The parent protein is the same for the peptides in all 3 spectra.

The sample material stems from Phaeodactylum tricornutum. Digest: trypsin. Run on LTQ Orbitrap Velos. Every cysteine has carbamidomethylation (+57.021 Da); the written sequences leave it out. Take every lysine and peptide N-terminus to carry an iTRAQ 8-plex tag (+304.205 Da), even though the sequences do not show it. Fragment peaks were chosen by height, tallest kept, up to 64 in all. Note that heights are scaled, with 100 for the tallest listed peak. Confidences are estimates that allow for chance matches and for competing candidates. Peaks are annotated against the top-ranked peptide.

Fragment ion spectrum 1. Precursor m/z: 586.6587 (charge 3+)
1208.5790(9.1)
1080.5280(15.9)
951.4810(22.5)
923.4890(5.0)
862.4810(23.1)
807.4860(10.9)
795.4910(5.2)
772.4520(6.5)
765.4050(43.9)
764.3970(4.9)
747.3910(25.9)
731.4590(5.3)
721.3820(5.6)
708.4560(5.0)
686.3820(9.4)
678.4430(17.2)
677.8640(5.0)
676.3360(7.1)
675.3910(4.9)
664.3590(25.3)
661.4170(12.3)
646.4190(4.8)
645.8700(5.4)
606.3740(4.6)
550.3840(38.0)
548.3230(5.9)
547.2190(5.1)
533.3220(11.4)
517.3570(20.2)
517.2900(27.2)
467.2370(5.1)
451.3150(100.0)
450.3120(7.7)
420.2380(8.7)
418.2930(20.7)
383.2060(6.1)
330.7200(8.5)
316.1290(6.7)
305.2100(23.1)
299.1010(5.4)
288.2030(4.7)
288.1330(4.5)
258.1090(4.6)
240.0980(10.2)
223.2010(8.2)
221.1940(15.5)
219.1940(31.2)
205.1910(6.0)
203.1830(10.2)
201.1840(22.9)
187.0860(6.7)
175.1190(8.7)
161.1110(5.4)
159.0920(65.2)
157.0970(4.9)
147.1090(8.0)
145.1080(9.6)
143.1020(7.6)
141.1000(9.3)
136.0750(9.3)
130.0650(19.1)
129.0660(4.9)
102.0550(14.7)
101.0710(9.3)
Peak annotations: y1 +K at 451.32, y2 +V at 550.38, y3 +Q at 678.44, y4 +E at 807.49, b2 +PD at 517.29, b3 +F at 664.36, b4 +T at 765.41, b5 +W at 951.48, b6 +E at 1080.53, b7 +Q at 1208.58, y3-NH3 at 661.42, b4-H2O at 747.39, a5 at 923.49, int. EQ-H2O at 240.10, int. EQ at 258.11, int. TW at 288.13, int. WE at 316.13, Imm-Q at 101.07, Imm-E at 102.06, Imm-W at 159.09, cleaved tag at 305.21
Proposed peptides:
1. PDFTWEQVK	high

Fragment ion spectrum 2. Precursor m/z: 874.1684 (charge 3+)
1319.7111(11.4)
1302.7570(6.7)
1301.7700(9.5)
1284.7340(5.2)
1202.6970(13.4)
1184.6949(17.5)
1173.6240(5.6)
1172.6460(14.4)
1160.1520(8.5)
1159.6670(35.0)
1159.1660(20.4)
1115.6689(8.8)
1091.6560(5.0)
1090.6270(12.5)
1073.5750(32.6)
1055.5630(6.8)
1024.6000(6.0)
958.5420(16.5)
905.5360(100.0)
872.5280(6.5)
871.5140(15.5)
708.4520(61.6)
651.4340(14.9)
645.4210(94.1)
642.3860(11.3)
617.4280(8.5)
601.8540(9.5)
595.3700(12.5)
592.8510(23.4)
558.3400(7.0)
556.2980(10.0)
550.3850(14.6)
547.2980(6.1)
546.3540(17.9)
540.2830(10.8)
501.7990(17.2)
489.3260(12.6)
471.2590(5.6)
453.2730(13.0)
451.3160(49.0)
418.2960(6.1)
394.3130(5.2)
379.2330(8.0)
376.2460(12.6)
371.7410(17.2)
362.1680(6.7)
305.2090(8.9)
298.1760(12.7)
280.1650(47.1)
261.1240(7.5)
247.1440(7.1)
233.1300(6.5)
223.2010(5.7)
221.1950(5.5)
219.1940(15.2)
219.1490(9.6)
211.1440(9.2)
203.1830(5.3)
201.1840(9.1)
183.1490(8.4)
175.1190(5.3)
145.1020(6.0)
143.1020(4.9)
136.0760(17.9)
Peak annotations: y1 +K at 451.32, y2 +V at 550.39, y3 +T at 651.43, y4 +G at 708.45, y5 +Y at 871.51, y6 +S at 958.54, y7 +D at 1073.58, y8 +V at 1172.65, y9 +F at 1319.71, b1 +A at 376.25, b2 +I at 489.33, b3 +G at 546.35, b4 +V at 645.42, b6 +PY at 905.54, b8 +PL at 1115.67, b9 +S at 1202.70, b10 +V at 1301.77, y6-NH3(2+) at 471.26, y7-H2O at 1055.56, b9-H2O at 1184.69, a4 at 617.43, int. PL-CO at 183.15, int. PL at 211.14, int. VF-CO at 219.15, int. VF at 247.14, int. PY at 261.12, int. PLS-H2O at 280.17, int. PLS at 298.18, int. FVD at 362.17, Imm-Y at 136.08, cleaved tag at 305.21
Proposed peptides:
1. AIGVPYPLSVFVDSYGTVK	high

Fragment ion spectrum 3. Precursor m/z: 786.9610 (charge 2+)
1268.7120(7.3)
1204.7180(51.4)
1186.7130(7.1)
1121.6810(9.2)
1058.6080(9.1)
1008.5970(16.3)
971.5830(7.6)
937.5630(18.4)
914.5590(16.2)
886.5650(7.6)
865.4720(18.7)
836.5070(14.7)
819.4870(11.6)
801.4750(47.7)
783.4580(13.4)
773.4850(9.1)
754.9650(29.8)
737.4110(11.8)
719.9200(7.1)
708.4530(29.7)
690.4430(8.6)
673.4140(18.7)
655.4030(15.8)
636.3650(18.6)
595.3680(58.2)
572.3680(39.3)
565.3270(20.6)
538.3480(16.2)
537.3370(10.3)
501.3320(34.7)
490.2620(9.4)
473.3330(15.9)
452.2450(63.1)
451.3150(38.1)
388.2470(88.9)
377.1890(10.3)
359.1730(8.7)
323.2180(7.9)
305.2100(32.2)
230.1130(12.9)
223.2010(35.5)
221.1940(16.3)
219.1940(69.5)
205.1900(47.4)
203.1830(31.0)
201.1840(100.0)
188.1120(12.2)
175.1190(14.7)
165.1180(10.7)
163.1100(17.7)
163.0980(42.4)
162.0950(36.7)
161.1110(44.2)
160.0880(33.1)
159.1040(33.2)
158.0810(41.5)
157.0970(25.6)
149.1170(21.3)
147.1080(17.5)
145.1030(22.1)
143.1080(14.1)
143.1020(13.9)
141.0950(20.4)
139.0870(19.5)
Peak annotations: y1 +K at 451.32, y2 +S at 538.35, y3 +G at 595.37, y4 +I at 708.45, y5 +Q at 836.51, y6 +T at 937.56, y7 +A at 1008.60, y8 +L at 1121.68, b1 +M(ox) at 452.25, b2 +L at 565.33, b3 +A at 636.37, b4 +T at 737.41, b5 +Q at 865.47, y4-H2O at 690.44, y5-NH3 at 819.49, b2-CH4SO at 501.33, b3-CH4SO at 572.37, b4-CH4SO at 673.41, b5-CH4SO at 801.48, b6-CH4SO at 914.56, b7-CH4SO at 971.58, b8-CH4SO at 1058.61, a2 at 537.34, prec-CH4SO(2+) at 754.97, cleaved tag at 305.21
Proposed peptides:
1. M(ox)LATQIGSK	high

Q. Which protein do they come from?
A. S-adenosylmethionine synthase (PHATRDRAFT_bd913, B7S466).

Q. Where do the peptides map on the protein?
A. MLATQIGSK (142-150), AIGVPYPLSVFVDSYGTVK (308-326), PDFTWEQVK (374-382).

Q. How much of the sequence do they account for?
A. 10%, that is 37 of 386 residues.